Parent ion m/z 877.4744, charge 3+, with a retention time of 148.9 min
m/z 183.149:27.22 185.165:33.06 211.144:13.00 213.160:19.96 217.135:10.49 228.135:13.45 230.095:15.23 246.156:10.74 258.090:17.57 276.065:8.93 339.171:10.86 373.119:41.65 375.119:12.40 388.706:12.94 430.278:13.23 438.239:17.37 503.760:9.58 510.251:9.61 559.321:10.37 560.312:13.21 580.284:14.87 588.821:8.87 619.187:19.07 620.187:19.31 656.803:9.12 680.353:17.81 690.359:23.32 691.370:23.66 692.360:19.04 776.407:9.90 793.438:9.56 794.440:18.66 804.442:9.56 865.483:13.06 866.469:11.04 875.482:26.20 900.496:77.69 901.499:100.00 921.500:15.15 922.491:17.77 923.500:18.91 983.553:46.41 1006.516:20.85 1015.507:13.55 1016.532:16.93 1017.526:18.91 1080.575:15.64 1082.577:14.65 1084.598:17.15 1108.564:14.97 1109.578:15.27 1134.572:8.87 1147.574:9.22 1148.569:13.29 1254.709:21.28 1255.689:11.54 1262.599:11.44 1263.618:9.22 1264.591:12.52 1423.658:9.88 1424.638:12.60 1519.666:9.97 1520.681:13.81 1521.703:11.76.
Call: AH(cam)SLNPVVMIGAEGLTPAVLAEIDR
Chance of being right: 0.20
Next best: (cam)-AHSLNPVVMIGAEGLTPAVLAEIDR (prob. 0.15)
These differ only in where the modification sits.
Precursor neutral mass: 2629.401 Da
Interpreted peaks (best match): {"y9": 983.553, "y10": 1084.598, "y12": 1254.709, "b5": 580.284, "b6^2": 339.171, "b7": 776.407, "b7^2": 388.706, "b8": 875.482, "b8^2": 438.239, "b9": 1006.516, "b9^2": 503.760, "b10^2": 560.312, "b11^2": 588.821, "y16-NH3^2": 804.442}

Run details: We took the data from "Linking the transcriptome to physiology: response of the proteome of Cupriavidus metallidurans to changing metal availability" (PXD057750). Taxon: Cupriavidus metallidurans CH34. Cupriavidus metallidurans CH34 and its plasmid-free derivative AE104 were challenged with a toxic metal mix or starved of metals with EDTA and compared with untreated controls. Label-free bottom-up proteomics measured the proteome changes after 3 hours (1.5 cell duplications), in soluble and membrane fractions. Recorded for this sample: medium: Tris-buffered mineral salt medium with sodium gluconate. Digest: trypsin. MS/MS on Orbitrap Exploris 480, fragmentation by HCD.